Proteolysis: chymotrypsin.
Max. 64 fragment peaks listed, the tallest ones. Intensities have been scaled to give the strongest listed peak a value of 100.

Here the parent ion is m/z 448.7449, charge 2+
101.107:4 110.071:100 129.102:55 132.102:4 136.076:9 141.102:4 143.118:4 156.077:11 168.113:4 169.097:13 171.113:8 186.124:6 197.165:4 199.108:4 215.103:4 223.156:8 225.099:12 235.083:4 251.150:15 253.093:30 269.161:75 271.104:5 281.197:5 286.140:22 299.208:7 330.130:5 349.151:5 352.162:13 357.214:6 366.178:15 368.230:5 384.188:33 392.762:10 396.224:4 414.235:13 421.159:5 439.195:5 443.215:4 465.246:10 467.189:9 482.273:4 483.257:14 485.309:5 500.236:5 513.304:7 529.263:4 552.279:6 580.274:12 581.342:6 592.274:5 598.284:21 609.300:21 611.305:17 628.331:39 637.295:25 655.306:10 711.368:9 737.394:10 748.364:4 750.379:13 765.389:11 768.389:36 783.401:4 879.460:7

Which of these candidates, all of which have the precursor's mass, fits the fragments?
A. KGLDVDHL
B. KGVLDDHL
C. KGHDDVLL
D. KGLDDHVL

Answer A: KGLDVDHL. Matched b and y ions stand at 13 for A, 9 for B, 5 for C and 11 for D.

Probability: 99%
Ion assignments:
- a1, 101.11
- immonium H, 110.07
- y1, 132.10
- internal GL-CO, 143.12
- b2-H2O, 168.11
- b2-NH3, 169.10
- internal GL, 171.11
- b2, 186.12
- b4-NH3(2+), 199.11
- internal DV, 215.10
- internal DH-CO, 225.10
- y2-H2O, 251.15
- internal DH, 253.09
- y2, 269.16
- b3-H2O, 281.20
- internal GLD, 286.14
- b3, 299.21
- internal DVD, 330.13
- internal VDH, 352.16
- y3-H2O, 366.18
- y3, 384.19
- b4-H2O, 396.22
- b4, 414.24
- internal LDVD, 443.22
- y4-H2O, 465.25
- internal DVDH, 467.19
- y4, 483.26
- a5, 485.31
- b5, 513.30
- y5-H2O, 580.27
- y5, 598.28
- b6-NH3, 611.31
- b6, 628.33
- y6, 711.37
- a7, 737.39
- b7-NH3, 748.36
- y7-H2O, 750.38
- b7, 765.39
- y7, 768.39